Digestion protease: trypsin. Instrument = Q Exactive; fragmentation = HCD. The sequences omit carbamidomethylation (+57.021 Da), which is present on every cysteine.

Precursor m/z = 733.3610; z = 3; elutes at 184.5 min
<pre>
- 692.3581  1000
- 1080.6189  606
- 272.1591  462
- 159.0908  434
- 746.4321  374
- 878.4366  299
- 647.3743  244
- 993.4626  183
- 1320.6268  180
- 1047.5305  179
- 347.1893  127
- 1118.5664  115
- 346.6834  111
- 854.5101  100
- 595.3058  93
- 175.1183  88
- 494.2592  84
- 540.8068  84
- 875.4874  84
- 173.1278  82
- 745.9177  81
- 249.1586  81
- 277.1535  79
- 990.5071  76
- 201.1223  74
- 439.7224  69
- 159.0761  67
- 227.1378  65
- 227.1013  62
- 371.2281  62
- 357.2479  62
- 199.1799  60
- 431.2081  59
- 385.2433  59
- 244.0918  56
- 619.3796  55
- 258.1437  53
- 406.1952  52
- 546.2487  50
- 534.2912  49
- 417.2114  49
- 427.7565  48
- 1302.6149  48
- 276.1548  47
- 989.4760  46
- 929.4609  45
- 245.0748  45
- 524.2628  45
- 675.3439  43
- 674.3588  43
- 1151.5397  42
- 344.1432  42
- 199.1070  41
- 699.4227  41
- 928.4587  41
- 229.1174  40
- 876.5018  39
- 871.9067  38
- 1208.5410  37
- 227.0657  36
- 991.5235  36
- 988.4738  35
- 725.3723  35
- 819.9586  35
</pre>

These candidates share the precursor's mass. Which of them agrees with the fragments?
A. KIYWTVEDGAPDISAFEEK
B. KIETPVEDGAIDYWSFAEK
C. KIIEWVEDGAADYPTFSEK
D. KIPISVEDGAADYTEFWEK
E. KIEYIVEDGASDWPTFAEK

Which one? E, KIEYIVEDGASDWPTFAEK.

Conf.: 0.99
Peak labels:
* 276.1548 = y2
* 347.1893 = y3
* 494.2592 = y4
* 595.3058 = y5
* 692.3581 = y6
* 346.6834 = y6++
* 878.4366 = y7
* 439.7224 = y7++
* 993.4626 = y8
* 1151.5397 = y10
* 1208.5410 = y11
* 371.2281 = b3
* 534.2912 = b4
* 647.3743 = b5
* 746.4321 = b6
* 875.4874 = b7
* 990.5071 = b8
* 1047.5305 = b9
* 524.2628 = b9++
* 1118.5664 = b10
* 1320.6268 = b12
* 258.1437 = y2-H2O
* 431.2081 = y7-NH3++
* 1302.6149 = b12-H2O
* 619.3796 = a5
* 159.0761 = int. AS
* 199.1070 = int. PT
* 201.1223 = int. VE-CO
* 227.0657 = int. ED-H2O
* 229.1174 = int. VE
* 244.0918 = int. DGA
* 245.0748 = int. ED
* 249.1586 = int. YI-CO
* 277.1535 = int. YI
* 344.1432 = int. VED
* 406.1952 = int. IEY
* 417.2114 = int. PTFA
* 159.0908 = Imm-W